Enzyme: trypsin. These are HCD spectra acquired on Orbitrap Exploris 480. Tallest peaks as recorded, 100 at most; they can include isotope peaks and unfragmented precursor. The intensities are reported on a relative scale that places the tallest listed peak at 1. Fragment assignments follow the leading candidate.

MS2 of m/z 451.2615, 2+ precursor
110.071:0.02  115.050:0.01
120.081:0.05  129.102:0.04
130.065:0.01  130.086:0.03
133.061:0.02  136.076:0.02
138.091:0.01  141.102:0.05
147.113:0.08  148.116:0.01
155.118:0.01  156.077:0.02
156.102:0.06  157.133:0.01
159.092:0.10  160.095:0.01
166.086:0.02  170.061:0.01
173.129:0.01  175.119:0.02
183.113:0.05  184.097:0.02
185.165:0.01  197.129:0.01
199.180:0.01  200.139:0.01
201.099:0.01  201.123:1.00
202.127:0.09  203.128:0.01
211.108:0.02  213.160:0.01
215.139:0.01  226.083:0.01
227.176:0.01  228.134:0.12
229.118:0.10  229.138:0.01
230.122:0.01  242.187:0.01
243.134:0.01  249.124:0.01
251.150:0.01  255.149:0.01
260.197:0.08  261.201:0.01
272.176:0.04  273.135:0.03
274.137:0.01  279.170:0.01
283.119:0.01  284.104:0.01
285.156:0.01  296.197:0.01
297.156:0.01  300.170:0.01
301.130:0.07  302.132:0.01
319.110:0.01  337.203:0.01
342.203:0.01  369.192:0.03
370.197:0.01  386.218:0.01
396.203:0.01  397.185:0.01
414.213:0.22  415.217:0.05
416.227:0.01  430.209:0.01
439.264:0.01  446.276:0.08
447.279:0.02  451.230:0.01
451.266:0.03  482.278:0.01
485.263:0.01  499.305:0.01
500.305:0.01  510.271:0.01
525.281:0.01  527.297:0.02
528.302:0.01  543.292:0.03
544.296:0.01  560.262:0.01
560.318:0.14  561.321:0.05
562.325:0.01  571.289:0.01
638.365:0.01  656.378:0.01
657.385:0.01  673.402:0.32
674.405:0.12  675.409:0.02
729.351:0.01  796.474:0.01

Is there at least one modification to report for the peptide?
None to report.

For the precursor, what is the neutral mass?
900.508 Da, from (m/z − 1.00728) × 2.

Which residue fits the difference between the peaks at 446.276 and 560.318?
Gap 114.042: asparagine (N), residue mass 114.043.

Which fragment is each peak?
147.11 is y1, 260.20 is y2, 446.28 is y3, 560.32 is y4, 673.40 is y5, 337.20 is y5 2+, 229.12 is b2, 342.20 is b3, 129.10 is y1-H2O, 130.09 is y1-NH3, 242.19 is y2-H2O, 543.29 is y4-NH3, 656.38 is y5-NH3, 211.11 is b2-H2O, 201.12 is a2, 199.18 is internal II-CO, 200.14 is internal IN-CO, 227.18 is internal II, 228.13 is internal IN, 272.18 is internal WI-CO, 273.14 is internal NW-CO, 300.17 is internal WI, 301.13 is internal NW, 414.21 is internal INW, 527.30 is internal IINW, 159.09 is imm W, 148.12 is y1 13C, 160.10 is imm W 13C, 202.13 is a2 13C, 203.13 is a2 13C2, 229.14 is internal IN 13C, 230.12 is b2 13C, 261.20 is y2 13C, 274.14 is internal NW-CO 13C, 302.13 is internal NW 13C, 415.22 is internal INW 13C, 447.28 is y3 13C, 528.30 is internal IINW 13C, 544.30 is y4-NH3 13C, 561.32 is y4 13C, 562.33 is y4 13C2, 657.39 is y5-NH3 13C, 674.41 is y5 13C, 675.41 is y5 13C2

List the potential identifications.
DIINWIK 99%

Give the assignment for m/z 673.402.
The peak at m/z 673.402 comes from y5, that is, the last 5 residues (INWIK), charge 1+.

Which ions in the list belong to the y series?
y1, y2, y3, y4 and y5.